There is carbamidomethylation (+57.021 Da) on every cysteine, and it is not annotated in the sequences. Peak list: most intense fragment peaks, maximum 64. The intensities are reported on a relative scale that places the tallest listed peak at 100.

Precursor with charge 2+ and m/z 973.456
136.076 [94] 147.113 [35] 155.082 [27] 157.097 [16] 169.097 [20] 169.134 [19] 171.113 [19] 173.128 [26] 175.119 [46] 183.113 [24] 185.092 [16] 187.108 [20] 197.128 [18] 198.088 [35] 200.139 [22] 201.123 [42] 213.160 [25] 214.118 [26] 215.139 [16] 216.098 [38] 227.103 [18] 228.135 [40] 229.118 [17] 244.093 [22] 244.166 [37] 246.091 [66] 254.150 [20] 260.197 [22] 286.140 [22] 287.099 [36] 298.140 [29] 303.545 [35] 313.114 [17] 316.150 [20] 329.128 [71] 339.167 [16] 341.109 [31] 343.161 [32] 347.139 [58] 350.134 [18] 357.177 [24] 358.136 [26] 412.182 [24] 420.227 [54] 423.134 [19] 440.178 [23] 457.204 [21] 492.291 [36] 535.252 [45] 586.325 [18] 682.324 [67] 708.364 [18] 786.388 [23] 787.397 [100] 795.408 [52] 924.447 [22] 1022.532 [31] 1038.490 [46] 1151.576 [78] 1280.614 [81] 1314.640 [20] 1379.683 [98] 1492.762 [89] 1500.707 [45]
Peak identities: 147.113 (y1+ +K), 260.197 (y2+ +L), 420.227 (y3+ +C), 535.252 (y4+ +D), 682.324 (y5+ +F), 795.408 (y6+ +L), 1022.532 (y8+ +NL), 1151.576 (y9+ +E), 1314.640 (y10+ +Y), 1500.707 (y12+ +DA), 246.091 (b2+ +MN), 347.139 (b3+ +T), 329.128 (b3-H2O+), 286.140 (internal VDA), 298.140 (internal TVD-H2O), 316.150 (internal TVD), 339.167 (internal ENL-H2O), 350.134 (internal DAY), 357.177 (internal ENL), 423.134 (internal FDC), 136.076 (immonium Y)
First choice: MNTVDAYENLLFDCLK
Probability correct: 99%
Bonds covered: 12 of 15
Neutral mass: 1944.897 Da

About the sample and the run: Organism(s): Staphylococcus aureus. Proteins were subjected to digestion with trypsin. Instrument of acquisition: Q Exactive HF.